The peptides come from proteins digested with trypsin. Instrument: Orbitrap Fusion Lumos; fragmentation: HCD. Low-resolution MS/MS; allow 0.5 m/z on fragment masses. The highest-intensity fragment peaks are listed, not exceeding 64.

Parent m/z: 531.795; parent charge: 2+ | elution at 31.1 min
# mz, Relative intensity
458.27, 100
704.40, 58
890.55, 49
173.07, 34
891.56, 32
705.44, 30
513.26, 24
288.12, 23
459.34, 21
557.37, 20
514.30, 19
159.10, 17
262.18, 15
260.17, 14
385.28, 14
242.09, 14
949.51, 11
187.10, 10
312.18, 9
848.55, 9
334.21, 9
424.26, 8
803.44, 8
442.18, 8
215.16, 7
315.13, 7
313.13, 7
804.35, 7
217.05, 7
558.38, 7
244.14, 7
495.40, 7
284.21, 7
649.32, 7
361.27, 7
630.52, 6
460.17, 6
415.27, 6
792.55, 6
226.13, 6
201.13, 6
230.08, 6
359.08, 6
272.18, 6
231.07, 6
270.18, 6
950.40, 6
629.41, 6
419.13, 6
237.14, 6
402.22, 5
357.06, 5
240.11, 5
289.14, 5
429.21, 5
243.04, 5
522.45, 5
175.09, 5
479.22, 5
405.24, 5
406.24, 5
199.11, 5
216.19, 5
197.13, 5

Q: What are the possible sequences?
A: TASVFVPVDK (99%)

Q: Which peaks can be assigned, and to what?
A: 173.07 b2 | 242.09 b3-H2O | 244.14 y2-H2O | 260.17 b3 | 262.18 y2 | 361.27 y3 | 402.22 y7++ | 458.27 y4 | 459.34 y4 M+1 | 557.37 y5 | 558.38 y5 M+1 | 704.40 y6 | 705.44 y6 M+1 | 803.44 y7 | 890.55 y8 | 891.56 y8 M+1

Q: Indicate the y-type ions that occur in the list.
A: y2, y3, y4, y5, y6, y7 and y8.